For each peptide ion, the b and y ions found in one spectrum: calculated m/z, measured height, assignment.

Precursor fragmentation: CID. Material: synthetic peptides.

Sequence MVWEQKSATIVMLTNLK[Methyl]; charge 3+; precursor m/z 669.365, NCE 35
231.116/3 <b2>
245.155/1 <y4^2+>
274.213/5 <y2>
301.697/3 <y5^2+>
367.217/5 <y6^2+>
388.255/29 <y3>
401.699/2 <b6^2+>
417.195/13 <b3>
445.215/2 <b7^2+>
473.294/5 <y8^2+>
480.734/7 <b8^2+>
489.303/58 <y4>
523.818/2 <y9^2+>
531.258/12 <b9^2+>
546.238/7 <b4>
559.336/3 <y10^2+>
587.800/39 <b10^2+>
602.387/63 <y5>
637.334/100 <b11^2+>
674.297/7 <b5>
702.854/47 <b12^2+>
730.929/12 <y13^2+>
733.428/78 <y6>
759.396/48 <b13^2+>
795.450/8 <y14^2+>
802.392/8 <b6>
809.920/37 <b14^2+>
832.496/60 <y7>
866.942/14 <b15^2+>
888.490/40 <y15^2+>
889.424/21 <b7>
923.484/15 <b16^2+>
938.024/7 <y16^2+>
945.580/7 <y8>
960.461/8 <b8>
1046.628/4 <y9>
1061.508/12 <b9>
1174.593/11 <b10>
1273.661/5 <b11>

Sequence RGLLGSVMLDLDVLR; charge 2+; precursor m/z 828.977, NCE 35
288.203/1 <y2>
387.271/43 <y3>
440.298/2 <b4>
497.319/1 <b5>
502.298/2 <y4>
521.789/1 <b10^2+>
584.352/2 <b6>
615.382/80 <y5>
635.845/2 <b12^2+>
683.420/6 <b7>
685.379/1 <b13^2+>
730.409/4 <y6>
741.921/1 <b14^2+>
814.460/8 <b8>
843.493/2 <y7>
927.544/7 <b9>
974.534/4 <y8>
1042.571/100 <b10>
1073.602/2 <y9>
1155.655/3 <b11>
1160.634/2 <y10>
1217.656/4 <y11>
1270.682/61 <b12>
1330.740/2 <y12>
1369.751/6 <b13>
1443.824/1 <y13>
1482.835/10 <b14>
1500.845/6 <y14>

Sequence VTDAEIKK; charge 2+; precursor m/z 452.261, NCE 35
147.113/6 <y1>
201.123/26 <b2>
259.171/1 <y4^2+>
275.208/6 <y2>
294.689/1 <y5^2+>
316.150/7 <b3>
352.203/8 <y6^2+>
387.187/4 <b4>
388.292/12 <y3>
402.727/38 <y7^2+>
516.230/8 <b5>
517.334/10 <y4>
588.372/23 <y5>
629.314/18 <b6>
703.398/100 <y6>
757.409/4 <b7>
804.446/35 <y7>

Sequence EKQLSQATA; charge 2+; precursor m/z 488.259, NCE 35
191.103/20 <y2>
258.145/4 <b2>
262.140/13 <y3>
357.693/5 <b6^2+>
386.203/2 <b3>
390.198/25 <y4>
393.211/4 <b7^2+>
423.738/14 <y8^2+>
443.735/99 <b8^2+>
477.230/100 <y5>
499.287/24 <b4>
586.320/7 <b5>
590.314/8 <y6>
714.378/12 <b6>
718.373/16 <y7>
785.415/16 <b7>

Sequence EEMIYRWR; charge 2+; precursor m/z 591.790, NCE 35
175.119/4 <y1>
259.092/9 <b2>
340.685/2 <y4^2+>
361.198/14 <y2>
390.133/6 <b3>
397.227/4 <y5^2+>
462.747/100 <y6^2+>
503.217/2 <b4>
517.299/4 <y3>
527.269/73 <y7^2+>
680.363/7 <y4>
793.447/3 <y5>
822.381/13 <b6>
924.487/2 <y6>
1008.461/12 <b7>